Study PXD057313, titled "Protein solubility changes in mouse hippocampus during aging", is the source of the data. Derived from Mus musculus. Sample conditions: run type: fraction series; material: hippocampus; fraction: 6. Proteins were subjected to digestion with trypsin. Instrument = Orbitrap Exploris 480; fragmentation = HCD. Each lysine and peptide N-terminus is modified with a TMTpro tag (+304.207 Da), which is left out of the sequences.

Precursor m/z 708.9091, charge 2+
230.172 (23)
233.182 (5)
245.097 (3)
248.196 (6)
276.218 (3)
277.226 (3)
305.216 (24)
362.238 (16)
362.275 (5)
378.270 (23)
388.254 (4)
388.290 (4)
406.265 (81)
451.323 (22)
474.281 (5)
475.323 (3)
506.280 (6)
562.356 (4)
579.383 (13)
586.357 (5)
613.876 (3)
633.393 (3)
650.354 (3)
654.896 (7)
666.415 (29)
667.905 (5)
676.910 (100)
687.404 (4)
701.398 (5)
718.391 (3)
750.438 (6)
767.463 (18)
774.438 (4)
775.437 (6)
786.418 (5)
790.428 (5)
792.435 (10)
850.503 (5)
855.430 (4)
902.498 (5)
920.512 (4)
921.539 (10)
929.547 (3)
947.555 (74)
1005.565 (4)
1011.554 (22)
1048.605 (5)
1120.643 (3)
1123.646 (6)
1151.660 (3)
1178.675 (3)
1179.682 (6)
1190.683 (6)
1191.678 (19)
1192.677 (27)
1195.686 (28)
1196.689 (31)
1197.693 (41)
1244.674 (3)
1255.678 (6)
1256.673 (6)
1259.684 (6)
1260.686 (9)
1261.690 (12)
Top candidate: TPM[Oxidation]TSQK
ID confidence: 99%
PTMs: oxidation on M3; Formula: C48[13C]14H107N11[15N]4O19S; Precursor error: +6.8 ppm; Cleavages seen: 5 of 6; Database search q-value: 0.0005; Protein: Hydroxyacyl-coenzyme A dehydrogenase, mitochondrial (Hadh, Q61425); Location: 186-192; Taxon: Mus musculus; Neutral mass: 1415.804 Da
Peak annotations:
230.172 (23) "?"
233.182 (5) "?"
245.097 (3) "?"
248.196 (6) "?"
276.218 (3) "?"
277.226 (3) "?"
305.216 (24) "whole tag"
362.238 (16) "?"
362.275 (5) "?"
378.270 (23) "a1"
388.254 (4) "?"
388.290 (4) "?"
406.265 (81) "b1"
451.323 (22) "y1"
474.281 (5) "y6-CH4SO++"
475.323 (3) "a2"
506.280 (6) "y6++"
562.356 (4) "y2-NH3"
579.383 (13) "y2"
586.357 (5) "b3-CH4SO"
613.876 (3) "?"
633.393 (3) "?"
650.354 (3) "b3"
654.896 (7) "?"
666.415 (29) "y3"
667.905 (5) "?"
676.910 (100) "prec-CH4SO++"
687.404 (4) "b4-CH4SO"
701.398 (5) "?"
718.391 (3) "?"
750.438 (6) "y4-NH3"
767.463 (18) "y4"
774.438 (4) "b5-CH4SO"
775.437 (6) "?"
786.418 (5) "?"
790.428 (5) "?"
792.435 (10) "?"
850.503 (5) "y5-CH4SO"
855.430 (4) "?"
902.498 (5) "b6-CH4SO"
920.512 (4) "?"
921.539 (10) "?"
929.547 (3) "?"
947.555 (74) "y6-CH4SO"
1005.565 (4) "?"
1011.554 (22) "y6"
1048.605 (5) "?"
1120.643 (3) "?"
1123.646 (6) "?"
1151.660 (3) "?"
1178.675 (3) "?"
1179.682 (6) "?"
1190.683 (6) "?"
1191.678 (19) "?"
1192.677 (27) "?"
1195.686 (28) "?"
1196.689 (31) "?"
1197.693 (41) "?"
1244.674 (3) "?"
1255.678 (6) "?"
1256.673 (6) "?"
1259.684 (6) "?"
1260.686 (9) "?"
1261.690 (12) "?"